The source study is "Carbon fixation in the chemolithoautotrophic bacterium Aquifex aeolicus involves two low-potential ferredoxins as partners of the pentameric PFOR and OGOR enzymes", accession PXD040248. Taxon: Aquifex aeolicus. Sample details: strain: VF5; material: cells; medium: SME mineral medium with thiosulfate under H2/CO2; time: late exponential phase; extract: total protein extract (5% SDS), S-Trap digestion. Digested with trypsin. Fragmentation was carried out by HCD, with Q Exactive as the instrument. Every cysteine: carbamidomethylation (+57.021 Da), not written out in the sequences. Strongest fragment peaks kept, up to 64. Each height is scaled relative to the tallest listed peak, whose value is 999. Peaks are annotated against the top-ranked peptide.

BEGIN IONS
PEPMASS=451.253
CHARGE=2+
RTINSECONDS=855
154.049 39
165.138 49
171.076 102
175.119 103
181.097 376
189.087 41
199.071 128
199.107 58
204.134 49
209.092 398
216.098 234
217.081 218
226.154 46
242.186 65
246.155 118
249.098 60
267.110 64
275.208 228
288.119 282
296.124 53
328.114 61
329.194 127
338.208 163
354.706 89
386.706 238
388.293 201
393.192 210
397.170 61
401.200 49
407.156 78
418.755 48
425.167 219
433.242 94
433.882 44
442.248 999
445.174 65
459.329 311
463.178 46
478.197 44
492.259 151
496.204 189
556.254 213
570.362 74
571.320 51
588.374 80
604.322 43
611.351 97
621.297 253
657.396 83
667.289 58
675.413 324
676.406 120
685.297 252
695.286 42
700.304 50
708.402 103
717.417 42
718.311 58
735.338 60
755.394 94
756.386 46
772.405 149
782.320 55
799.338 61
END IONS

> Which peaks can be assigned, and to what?
275.208 is y2; 388.293 is y3; 459.329 is y4; 588.374 is y5; 675.413 is y6; 338.208 is y6++; 755.394 is b7; 570.362 is y5-H2O; 657.396 is y6-H2O; 209.092 is b2-H2O; 296.124 is b3-H2O; 425.167 is b4-H2O; 496.204 is b5-H2O; 199.107 is a2; 442.248 is parent-H2O++; 189.087 is internal SE-CO; 199.071 is internal SE-H2O; 217.081 is internal SE; 242.186 is internal LK; 288.119 is internal SEA

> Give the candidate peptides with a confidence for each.
EPSEALKK
Match probability: 99%

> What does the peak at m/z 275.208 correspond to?
Ion: y2. m/z: 275.208. Corresponds to the last 2 residues (KK), charge 1+.

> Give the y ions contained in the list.
y2, y3, y4, y5 and y6.

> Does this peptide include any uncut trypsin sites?
After K7; 1 in total.